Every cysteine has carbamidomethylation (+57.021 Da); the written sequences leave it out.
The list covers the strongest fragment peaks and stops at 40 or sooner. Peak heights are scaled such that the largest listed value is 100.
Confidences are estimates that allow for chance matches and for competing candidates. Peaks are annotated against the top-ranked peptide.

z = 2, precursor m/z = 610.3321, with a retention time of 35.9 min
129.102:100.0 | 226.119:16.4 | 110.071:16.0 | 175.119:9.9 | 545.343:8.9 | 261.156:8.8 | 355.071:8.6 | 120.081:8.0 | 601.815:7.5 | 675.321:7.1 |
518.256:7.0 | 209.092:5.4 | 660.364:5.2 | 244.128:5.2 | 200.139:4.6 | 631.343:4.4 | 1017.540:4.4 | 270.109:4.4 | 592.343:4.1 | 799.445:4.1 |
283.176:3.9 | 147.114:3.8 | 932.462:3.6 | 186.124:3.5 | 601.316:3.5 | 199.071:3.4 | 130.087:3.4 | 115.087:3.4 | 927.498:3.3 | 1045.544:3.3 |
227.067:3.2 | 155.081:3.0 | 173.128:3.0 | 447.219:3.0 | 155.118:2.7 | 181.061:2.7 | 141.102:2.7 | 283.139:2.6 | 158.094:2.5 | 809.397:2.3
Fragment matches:
| m/z | ion |
|---|---|
| 175.119 | y1 |
| 545.343 | y5 |
| 120.081 | immonium F |
| 601.815 | p-NH3(2+) |
| 675.321 | b6 |
| 660.364 | y6 |
| 799.445 | y7-NH3 |
| 932.462 | b9 |
| 927.498 | y8-NH3 |
| 1045.544 | b10 |
| 158.094 | y1-NH3 |
Ranking:
#1 AGFQRDLGSLR - 90%
Modifications: none | Calculated mass: 1218.6469 Da | Precursor error: +2.2 ppm | Explained intensity: 21% | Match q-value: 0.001

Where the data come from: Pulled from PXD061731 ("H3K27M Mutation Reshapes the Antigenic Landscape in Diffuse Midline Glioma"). Organism of origin: Homo sapiens. Sample details: strain: BT245; material: cells; genotype: H3K27M knockout (mutant H3F3A allele disrupted); health: diffuse midline glioma, H3K27-altered; treatment: untreated; medium: tumour stem medium; extract: HLA class I immunoprecipitation (W6/32). No protease was added before measurement. Mass spectrometer: Orbitrap Exploris 480. Fragmentation method: HCD.